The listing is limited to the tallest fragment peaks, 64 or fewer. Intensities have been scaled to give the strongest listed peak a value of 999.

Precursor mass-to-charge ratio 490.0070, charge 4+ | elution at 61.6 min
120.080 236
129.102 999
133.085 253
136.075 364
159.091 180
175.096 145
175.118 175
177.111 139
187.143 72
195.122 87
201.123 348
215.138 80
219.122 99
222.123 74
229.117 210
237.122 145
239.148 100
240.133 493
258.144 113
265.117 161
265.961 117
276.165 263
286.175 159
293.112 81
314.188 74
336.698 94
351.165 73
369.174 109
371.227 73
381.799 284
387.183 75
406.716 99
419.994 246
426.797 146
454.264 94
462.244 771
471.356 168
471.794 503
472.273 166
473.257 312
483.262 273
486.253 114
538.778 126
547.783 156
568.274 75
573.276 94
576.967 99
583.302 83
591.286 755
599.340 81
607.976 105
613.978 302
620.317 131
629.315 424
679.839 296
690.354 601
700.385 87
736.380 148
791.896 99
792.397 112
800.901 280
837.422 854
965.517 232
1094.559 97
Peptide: VEKELTYEKFVEWTR, probability 99%
Molecular formula: C91H137N21O27
Mass error: -0.2 ppm
Explained intensity: 65%
Protein's organism: Homo sapiens
Neutral mass: 1955.999 Da
Labelled peaks: {"Imm-F": 120.08, "Imm-Y": 136.08, "Imm-W": 159.09, "y1": 175.12, "LT-CO internal": 187.14, "a2": 201.12, "LT internal": 215.14, "b2": 229.12, "TY-CO internal": 237.12, "EK-H2O internal": 240.13, "EK internal": 258.14, "TY internal": 265.12, "y2": 276.17, "YE internal": 293.11, "EKE-H2O internal": 369.17, "KEL internal": 371.23, "EKE internal": 387.18, "y3": 462.24, "KELT internal": 472.27, "y7^2": 483.26, "b4": 486.25, "y8-H2O^2": 538.78, "y8^2": 547.78, "YEKF internal": 568.27, "y4-H2O": 573.28, "y13^3": 576.97, "y4": 591.29, "b5": 599.34, "y9^2": 629.32, "y10^2": 679.84, "y5": 690.35, "b6": 700.39, "y11^2": 736.38, "y12-H2O^2": 791.90, "y12-H2O^2 13C": 792.40, "y12^2": 800.90, "y6": 837.42, "y7": 965.52, "y8": 1094.56}

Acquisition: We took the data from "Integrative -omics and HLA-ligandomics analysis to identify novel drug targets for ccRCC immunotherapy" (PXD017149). The sample was prepared from Homo sapiens. HLA ligandomics of clear cell renal cell carcinoma tumors, paired non-tumor kidney tissue and benign tissues was used to find tumor-exclusive HLA-presented peptides. These were intersected with ccRCC-enriched pathway genes from transcriptomics to propose immunotherapy targets. Recorded for this sample: material: tumor tissue; clinical group: clear cell renal cell carcinoma; extract: HLA class II peptides (Tü39 and L243 immunoprecipitation). The spectra come from peptides that were not subjected to protease digestion. Fragmentation by HCD; spectra measured on LTQ Orbitrap.